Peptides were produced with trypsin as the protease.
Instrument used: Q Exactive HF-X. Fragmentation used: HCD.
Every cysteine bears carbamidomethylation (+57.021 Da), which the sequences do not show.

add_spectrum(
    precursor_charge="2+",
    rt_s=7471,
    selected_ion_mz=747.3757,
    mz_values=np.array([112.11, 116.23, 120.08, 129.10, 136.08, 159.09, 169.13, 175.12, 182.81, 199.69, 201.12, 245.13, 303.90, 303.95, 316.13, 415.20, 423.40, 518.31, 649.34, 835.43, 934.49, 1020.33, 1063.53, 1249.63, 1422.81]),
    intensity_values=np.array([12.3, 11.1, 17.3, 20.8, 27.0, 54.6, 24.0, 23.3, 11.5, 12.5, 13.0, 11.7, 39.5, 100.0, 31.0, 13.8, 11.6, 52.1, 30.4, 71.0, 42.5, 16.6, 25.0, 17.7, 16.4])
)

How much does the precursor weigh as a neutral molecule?
Neutral mass: 1492.737 Da; formula: (m/z − 1.00728) × 2.

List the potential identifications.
{"LMWEVWMPFVR": 0.99}

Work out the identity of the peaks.
120.08 is Imm-F; 159.09 is Imm-W; 175.12 is y1; 245.13 is b2; 316.13 is internal WE; 415.20 is internal WEV; 518.31 is y4; 649.34 is y5; 835.43 is y6; 934.49 is y7; 1063.53 is y8; 1249.63 is y9